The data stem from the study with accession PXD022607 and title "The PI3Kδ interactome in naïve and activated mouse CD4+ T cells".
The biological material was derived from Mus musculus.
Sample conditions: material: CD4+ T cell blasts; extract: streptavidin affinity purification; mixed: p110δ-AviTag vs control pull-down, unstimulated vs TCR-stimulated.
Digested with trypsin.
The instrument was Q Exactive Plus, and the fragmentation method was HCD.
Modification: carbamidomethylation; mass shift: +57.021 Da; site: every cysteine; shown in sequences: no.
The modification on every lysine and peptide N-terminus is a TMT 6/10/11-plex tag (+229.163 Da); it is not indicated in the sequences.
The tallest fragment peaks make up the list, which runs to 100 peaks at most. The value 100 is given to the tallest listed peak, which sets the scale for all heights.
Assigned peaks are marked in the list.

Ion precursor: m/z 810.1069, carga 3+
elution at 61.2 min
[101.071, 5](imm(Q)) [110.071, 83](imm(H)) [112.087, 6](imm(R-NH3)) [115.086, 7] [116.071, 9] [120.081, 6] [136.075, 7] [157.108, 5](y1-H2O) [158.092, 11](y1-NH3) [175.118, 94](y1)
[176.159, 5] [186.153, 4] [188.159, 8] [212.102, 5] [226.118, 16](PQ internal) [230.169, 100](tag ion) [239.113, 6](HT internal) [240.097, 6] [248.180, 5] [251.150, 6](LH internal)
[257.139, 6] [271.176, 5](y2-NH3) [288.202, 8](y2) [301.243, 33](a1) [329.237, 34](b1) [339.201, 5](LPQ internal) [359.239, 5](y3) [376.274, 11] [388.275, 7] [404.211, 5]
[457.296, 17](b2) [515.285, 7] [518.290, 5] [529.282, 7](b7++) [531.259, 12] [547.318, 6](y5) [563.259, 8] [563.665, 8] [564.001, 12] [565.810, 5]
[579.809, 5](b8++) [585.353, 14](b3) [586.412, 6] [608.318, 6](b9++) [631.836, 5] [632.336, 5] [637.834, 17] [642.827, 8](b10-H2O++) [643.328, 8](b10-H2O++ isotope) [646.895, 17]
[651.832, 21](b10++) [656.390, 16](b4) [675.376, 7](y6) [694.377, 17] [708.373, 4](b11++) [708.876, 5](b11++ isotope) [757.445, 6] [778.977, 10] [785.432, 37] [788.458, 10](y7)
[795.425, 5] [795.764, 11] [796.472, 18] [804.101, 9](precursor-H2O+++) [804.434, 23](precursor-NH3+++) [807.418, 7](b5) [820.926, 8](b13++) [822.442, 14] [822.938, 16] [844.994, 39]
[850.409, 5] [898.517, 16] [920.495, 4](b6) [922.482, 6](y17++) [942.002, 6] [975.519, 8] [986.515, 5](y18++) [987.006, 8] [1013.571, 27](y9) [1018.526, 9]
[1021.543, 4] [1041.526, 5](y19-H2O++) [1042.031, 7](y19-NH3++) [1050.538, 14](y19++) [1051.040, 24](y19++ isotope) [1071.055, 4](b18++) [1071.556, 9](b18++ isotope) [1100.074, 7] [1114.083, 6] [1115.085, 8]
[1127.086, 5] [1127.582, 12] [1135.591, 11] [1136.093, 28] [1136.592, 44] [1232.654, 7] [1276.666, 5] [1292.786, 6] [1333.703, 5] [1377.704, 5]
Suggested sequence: VQQAELHTGSLPQIQSTALR with a sodium ion in place of a proton (+21.982 Da); the site is not settled
Reliability: good
Source protein: Acetyl-CoA carboxylase 1 (Acaca, Q5SWU9)
Residues: 825-844
Organism: Mus musculus